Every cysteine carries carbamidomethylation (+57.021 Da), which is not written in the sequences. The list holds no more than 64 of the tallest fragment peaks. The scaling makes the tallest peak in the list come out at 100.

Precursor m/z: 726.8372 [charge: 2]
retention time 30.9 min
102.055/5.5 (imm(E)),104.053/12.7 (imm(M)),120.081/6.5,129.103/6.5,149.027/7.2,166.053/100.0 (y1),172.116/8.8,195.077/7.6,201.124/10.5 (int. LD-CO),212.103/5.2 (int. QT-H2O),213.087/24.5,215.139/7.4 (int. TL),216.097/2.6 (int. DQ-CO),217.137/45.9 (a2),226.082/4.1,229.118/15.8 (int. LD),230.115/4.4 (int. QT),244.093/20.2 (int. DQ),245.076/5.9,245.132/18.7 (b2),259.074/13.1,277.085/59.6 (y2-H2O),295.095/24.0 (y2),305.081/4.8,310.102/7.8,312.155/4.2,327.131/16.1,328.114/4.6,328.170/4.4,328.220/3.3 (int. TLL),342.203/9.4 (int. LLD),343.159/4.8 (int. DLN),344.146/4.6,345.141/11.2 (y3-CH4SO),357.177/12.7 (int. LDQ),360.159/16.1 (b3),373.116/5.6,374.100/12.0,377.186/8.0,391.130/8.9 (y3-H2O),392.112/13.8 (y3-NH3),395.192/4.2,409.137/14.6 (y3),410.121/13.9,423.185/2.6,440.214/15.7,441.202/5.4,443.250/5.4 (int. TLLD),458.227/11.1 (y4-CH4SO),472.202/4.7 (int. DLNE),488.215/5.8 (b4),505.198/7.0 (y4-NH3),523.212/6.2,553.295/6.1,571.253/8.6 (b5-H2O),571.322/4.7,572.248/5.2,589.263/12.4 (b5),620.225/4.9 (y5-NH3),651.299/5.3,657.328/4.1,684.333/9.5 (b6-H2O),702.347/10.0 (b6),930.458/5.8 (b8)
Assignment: MLDQTLLDLNEM[Oxidation] selected as M+1 - toss-up, 50%; else MLDQTLLDLN[Deamidated]EM[Oxidation] - long shot, 35%
A deamidated peptide is hard to tell from a heavier isotope of the unmodified one.
Protein: Isoform 2 of Tropomyosin alpha-3 chain (TPM3, P06753-2) | Organism: Homo sapiens | Precursor neutral mass: 1451.660 Da (M+1 peak)

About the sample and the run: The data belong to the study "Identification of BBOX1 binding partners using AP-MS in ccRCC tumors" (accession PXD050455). Source organism: Homo sapiens. Recorded for this sample: material: cell-derived xenograft tumor; extract: HA-agarose immunoprecipitate, tryptic digest. The digest was prepared with trypsin. Instrument and fragmentation method: Q Exactive HF, HCD.